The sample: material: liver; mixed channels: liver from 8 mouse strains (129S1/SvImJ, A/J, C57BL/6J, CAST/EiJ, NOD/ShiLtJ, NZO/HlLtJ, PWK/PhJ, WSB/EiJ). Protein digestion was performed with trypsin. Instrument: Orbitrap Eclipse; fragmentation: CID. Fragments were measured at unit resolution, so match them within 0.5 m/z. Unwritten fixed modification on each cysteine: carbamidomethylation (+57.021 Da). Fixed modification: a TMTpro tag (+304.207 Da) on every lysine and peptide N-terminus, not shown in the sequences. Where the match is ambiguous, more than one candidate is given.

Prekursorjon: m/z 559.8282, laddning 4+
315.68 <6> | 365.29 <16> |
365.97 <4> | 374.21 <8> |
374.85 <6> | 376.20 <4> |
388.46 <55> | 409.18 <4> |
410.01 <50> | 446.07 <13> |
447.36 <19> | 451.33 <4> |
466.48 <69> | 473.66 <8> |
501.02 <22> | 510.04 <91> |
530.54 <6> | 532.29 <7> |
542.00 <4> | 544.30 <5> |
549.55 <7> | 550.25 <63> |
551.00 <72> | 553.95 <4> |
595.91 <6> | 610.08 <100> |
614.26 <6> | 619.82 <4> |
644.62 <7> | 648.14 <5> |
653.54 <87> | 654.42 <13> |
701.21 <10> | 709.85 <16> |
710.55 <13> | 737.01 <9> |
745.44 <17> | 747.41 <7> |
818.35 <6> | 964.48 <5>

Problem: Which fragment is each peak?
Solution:
mz,ion
610.08,y8++ or b10++
510.04,b8++
653.54,y9++
466.48,b7++
550.25,b9-H2O++
388.46,y4++
410.01,b6++
501.02,b8-H2O++
745.44,y11++
709.85,y10++
446.07,y5++
701.21,y10-H2O++ or y10-NH3++
747.41,b5+
818.35,b6+
544.30,b3-NH3+
376.20,b1+
451.33,y1+

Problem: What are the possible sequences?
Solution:
1. AQGSVALSVTQDPARK (0.99)

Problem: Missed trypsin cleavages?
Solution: 1, after R15.